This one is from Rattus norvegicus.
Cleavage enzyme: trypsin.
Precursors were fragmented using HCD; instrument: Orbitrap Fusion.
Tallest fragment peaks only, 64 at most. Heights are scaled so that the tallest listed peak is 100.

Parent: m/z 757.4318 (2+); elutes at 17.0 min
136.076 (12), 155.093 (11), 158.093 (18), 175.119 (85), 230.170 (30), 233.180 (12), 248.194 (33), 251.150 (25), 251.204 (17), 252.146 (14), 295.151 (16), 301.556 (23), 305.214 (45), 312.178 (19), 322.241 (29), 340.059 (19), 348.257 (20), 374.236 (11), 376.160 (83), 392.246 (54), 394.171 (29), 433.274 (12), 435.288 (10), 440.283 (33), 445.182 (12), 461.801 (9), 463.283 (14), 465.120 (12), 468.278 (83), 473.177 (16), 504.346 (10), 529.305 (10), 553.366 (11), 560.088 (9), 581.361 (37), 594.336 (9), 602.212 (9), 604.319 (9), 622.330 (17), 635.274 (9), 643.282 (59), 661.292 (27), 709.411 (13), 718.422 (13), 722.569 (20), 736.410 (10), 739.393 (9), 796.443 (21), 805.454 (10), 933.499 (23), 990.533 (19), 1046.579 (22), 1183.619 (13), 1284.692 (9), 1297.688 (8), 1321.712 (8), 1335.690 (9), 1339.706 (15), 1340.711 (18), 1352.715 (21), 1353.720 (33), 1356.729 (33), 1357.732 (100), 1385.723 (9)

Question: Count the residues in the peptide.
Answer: 10 residues long.

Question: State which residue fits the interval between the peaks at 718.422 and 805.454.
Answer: The observed gap, 87.032, agrees with the residue mass of serine (S), 87.032.

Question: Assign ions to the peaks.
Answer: [(175.119, "y(1) +R"), (312.178, "y(2) +H"), (709.411, "y(6)"), (796.443, "y(7) +S"), (933.499, "y(8) +H"), (1046.579, "y(9) +I"), (468.278, "b(1) +(tmtpro)-Y"), (581.361, "b(2) +I"), (718.422, "b(3) +H"), (805.454, "b(4) +S"), (990.533, "b(6) +AN"), (158.093, "y(1)-NH3"), (295.151, "y(2)-NH3"), (440.283, "a(1)"), (553.366, "a(2)"), (136.076, "Y immonium"), (305.214, "whole tag")]

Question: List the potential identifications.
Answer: (tmtpro)-YIHSANVLHR
Probability correct: 0.99